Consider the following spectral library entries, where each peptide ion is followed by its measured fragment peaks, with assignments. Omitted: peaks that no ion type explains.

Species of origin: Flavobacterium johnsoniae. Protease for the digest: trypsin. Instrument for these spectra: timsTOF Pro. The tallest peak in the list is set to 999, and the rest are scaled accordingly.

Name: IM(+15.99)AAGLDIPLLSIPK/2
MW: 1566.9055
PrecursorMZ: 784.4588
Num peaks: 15
261.122 478 b2
332.164 890 b3
403.200 486 b4
460.219 540 b5
557.362 191 y5
654.400 154 y13++
719.411 161 y14-NH3++
727.916 278 y14++
767.510 852 y7
801.429 383 b8
880.588 216 y8
995.611 999 y9
1108.696 165 y10
1165.714 414 y11
1307.795 704 y13
Conf.: 99%